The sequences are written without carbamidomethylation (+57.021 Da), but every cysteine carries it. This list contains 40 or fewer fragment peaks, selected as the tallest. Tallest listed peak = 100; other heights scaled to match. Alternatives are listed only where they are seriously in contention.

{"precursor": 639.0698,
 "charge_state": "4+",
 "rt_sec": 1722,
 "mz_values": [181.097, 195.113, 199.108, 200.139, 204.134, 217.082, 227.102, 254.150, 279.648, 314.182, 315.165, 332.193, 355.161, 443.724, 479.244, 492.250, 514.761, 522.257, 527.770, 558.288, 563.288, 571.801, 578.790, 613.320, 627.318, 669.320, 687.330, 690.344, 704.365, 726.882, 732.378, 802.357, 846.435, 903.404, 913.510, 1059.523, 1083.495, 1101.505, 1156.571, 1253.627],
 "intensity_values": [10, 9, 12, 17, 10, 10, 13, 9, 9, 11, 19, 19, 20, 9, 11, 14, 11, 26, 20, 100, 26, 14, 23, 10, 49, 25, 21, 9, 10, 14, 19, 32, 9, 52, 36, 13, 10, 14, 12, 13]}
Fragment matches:
int. PT-H2O	181.097
int. PP	195.113
int. PT	199.108
b(2)	200.139
y(2)	204.134
int. TD	217.082
int. EP	227.102
y(5)(2+)	279.648
y(3)-H2O	314.182
y(3)-NH3	315.165
y(3)	332.193
int. PEQ	355.161
int. PPPTE	522.257
y(5)	558.288
y(6)-H2O	669.320
y(6)	687.330
b(7)-NH3	704.365
b(15)(2+)	726.882
y(7)	802.357
y(8)	903.404
y(10)-H2O	1083.495
y(10)	1101.505
Call: AKPPPTEPAVGHAAQPTTDEPEQGK
Probability correct: 90%
Error: -0.2 ppm
Bond coverage: 8 of 24
Order taken from the database: A1-K2, P3-Q15, P16-T17, P21-E22, G24-K25

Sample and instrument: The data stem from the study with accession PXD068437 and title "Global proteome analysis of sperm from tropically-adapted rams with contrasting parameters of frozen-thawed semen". Organism: Ovis aries. The sample: strain: hair sheep. For digestion, trypsin was used. Note that the instrument was Q Exactive Plus.